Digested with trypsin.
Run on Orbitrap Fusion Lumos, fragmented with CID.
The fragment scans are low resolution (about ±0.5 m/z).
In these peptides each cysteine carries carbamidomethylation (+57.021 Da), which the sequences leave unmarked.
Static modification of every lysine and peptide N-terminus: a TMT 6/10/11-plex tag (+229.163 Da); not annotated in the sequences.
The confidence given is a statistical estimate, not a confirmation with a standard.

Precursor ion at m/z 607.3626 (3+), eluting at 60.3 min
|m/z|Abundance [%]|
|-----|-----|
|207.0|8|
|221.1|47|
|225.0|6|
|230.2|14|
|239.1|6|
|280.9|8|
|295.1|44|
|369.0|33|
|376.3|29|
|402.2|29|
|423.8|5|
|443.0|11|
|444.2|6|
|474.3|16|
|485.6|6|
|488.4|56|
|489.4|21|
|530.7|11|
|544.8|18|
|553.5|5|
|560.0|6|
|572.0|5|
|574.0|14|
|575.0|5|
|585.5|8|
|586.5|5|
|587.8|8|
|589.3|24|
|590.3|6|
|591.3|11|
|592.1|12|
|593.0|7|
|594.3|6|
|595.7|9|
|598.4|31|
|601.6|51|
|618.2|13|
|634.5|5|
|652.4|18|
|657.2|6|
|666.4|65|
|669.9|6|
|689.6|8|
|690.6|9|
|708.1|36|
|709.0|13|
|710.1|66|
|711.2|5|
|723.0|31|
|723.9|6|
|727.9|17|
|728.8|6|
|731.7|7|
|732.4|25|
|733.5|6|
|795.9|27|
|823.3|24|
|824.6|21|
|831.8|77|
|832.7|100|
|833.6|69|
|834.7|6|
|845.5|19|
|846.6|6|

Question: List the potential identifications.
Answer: {"GDKSELNEIK": "99%"}

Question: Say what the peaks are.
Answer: y8++ 710.1, b8++ 666.4, b5++ 488.4, b9++ 723.0, y1 376.3, b2 402.2, y4 732.4, y5 845.5, b6++ 544.8, y3 618.2, y4 13C 733.5

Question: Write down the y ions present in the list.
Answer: y1, y3, y4, y5 and y8.

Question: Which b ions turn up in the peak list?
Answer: b2, b5, b6, b8 and b9.